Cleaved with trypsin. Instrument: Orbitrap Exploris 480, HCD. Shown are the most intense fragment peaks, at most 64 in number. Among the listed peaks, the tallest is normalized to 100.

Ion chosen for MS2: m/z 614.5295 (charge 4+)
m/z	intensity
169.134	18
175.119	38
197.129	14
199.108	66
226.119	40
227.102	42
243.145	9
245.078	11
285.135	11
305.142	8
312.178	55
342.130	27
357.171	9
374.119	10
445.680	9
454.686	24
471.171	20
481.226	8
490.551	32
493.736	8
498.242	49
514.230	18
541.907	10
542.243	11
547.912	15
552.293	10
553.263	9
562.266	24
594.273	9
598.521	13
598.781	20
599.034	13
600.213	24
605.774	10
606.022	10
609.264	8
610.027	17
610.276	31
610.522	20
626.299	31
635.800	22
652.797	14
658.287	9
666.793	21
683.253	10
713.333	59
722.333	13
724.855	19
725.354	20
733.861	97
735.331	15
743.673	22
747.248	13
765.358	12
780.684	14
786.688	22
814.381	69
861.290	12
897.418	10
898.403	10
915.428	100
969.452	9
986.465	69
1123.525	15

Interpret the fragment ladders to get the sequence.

Precursor at m/z 614.5295 and 4+, hence neutral mass 2454.089 Da.

y series, C-terminal residue first, counted from water plus a proton (19.018):
y1 175.119: +156.101 = R
y2 312.178: +137.059 = H
y(n) 498.242: +186.064 = a gap, perhaps W, or A + D, or E + G
y(n) 626.299: +128.057 = Q
y(n) 713.333: +87.034 = S
y(n) 814.381: +101.048 = T
y(n) 915.428: +101.047 = T
y(n) 986.465: +71.037 = A
y(n) 1123.525: +137.060 = H
Last y ion to MH+: 1331.57 = a gap, left open

For the b series, read from the N-terminus and start from a proton (1.007):
b2 227.102: +226.095 = a gap, perhaps E + P
b3 342.130: +115.028 = D
b4 471.171: +129.041 = E
b5 600.213: +129.042 = E
b6 747.248: +147.035 = M(+15.99)
b7 861.290: +114.042 = N

Joining the ladders at b 861.290 and y 1123.525: 471.29 = a gap, left open

So far the sequence reads [gap 226.095]DEEM[Oxidation]N[gap 471.29]HATTSQ[gap 186.064]HR, with masses in place of the unread parts.

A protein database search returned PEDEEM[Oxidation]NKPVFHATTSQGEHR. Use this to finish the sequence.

The gap of 226.095 is PE, calculated 226.095.
The gap of 471.29 is KPVF, calculated 471.285.
The gap of 186.064 is GE, calculated 186.064.
Peptide mass: 2454.087 Da (calculated).

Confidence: almost certain
Fragment assignments: 175.12 = y_1, 312.18 = y_2, 498.24 = y_4, 626.30 = y_5, 713.33 = y_6, 357.17 = y_6(2+), 814.38 = y_7, 915.43 = y_8, 986.47 = y_9, 493.74 = y_9(2+), 1123.53 = y_10, 562.27 = y_10(2+), 635.80 = y_11(2+), 733.86 = y_13(2+), 743.67 = y_19(3+), 786.69 = y_20(3+), 227.10 = b_2, 342.13 = b_3, 471.17 = b_4, 600.21 = b_5, 747.25 = b_6, 861.29 = b_7, 666.79 = b_11(2+), 490.55 = b_12(3+), 514.23 = b_13(3+), 547.91 = b_14(3+), 305.14 = y_5-17(2+), 897.42 = y_8-18, 898.40 = y_8-17, 553.26 = y_10-18(2+), 724.86 = y_13-18(2+), 725.35 = y_13-17(2+), 683.25 = b_6-64, 199.11 = a_2, 610.03 = p-18(4+), 610.28 = p-17(4+), 169.13 = int. PV-28, 197.13 = int. PV, 243.15 = int. NK, 245.08 = int. ED, 285.14 = int. FH, 374.12 = int. EDE, 552.29 = int. PVFHA, 610.52 = p-17(4+) M+1